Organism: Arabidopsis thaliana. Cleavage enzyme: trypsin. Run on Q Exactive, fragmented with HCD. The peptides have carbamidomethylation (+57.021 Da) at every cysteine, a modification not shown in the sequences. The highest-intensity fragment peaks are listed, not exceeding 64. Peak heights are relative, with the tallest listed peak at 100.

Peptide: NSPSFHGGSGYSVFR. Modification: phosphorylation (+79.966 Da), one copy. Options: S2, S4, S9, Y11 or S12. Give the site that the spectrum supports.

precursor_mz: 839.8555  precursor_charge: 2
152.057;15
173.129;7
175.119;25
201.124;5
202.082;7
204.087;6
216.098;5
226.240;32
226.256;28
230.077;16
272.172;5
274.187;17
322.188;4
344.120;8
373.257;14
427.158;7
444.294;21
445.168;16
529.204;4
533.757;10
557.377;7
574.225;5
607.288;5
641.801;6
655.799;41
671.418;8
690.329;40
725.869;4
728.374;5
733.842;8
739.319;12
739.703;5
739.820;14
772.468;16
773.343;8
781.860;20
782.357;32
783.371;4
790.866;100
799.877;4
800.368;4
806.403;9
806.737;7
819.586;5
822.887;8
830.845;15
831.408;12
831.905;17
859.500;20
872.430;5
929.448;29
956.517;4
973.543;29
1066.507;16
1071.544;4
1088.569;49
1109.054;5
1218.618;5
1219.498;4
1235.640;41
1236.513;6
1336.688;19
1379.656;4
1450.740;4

For b2 at 202.082 and y13^2 at 739.319, S4 gives a match and placement on S2 gives none. The ion evidence from y10^2 at 533.757, y9 at 929.448 and y10 at 1066.507 matches a modified S4 and not a modification on S9. The ions y10^2 at 533.757, y9 at 929.448 and y10 at 1066.507 fit S4 and not Y11. It sits on S4: NSPS(+79.97)FHGGSGYSVFR.

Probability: 99%
Fragment annotation:
  790.866 parent-H3PO4^2
  690.329 y13-H3PO4^2
  929.448 y9
  175.119 y1
  1066.507 y10
  830.845 parent-H2O^2
  739.820 y13^2 M+1
  739.319 y13^2
  533.757 y10^2
  733.842 y14-H3PO4^2
  202.082 b2
  641.801 y12-H3PO4^2
  728.374 y6
  872.430 y8
  607.288 y11^2
  1379.656 y13-H3PO4
  322.188 y2